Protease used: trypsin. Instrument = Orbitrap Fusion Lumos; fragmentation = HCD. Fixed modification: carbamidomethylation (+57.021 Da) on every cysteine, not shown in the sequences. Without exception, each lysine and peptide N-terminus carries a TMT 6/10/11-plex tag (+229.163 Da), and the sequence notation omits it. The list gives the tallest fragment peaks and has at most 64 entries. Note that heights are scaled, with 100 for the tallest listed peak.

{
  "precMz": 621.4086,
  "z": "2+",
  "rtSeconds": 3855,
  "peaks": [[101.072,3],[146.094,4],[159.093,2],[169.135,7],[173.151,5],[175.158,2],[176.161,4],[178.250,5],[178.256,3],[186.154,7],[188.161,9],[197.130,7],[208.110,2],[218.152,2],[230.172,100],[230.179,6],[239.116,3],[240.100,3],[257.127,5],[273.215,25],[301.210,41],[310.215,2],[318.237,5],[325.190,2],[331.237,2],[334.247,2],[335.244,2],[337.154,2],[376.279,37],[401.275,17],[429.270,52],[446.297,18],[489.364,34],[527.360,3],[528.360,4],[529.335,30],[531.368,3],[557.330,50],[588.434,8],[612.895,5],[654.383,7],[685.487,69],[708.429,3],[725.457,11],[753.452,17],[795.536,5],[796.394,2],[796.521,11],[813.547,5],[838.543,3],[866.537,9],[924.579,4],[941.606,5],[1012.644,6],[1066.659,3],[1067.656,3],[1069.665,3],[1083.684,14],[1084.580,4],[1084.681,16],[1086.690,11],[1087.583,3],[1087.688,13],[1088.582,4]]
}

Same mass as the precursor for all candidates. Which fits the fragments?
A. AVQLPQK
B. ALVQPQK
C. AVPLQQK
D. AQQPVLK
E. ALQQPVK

The answer is D.

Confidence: 0.99
Annotated peaks: 376.279 y1, 489.364 y2, 588.434 y3, 685.487 y4, 813.547 y5, 941.606 y6, 301.210 b1, 429.270 b2, 557.330 b3, 654.383 b4, 753.452 b5, 866.537 b6, 796.521 y5-17, 924.579 y6-17, 273.215 a1, 401.275 a2, 529.335 a3, 725.457 a5, 838.543 a6, 612.895 precursor-17^2, 169.135 int(PV-28), 197.130 int(PV), 257.127 int(QQ), 310.215 int(PVL), 325.190 int(QPV), 101.072 immonium Q, 230.172 cleaved tag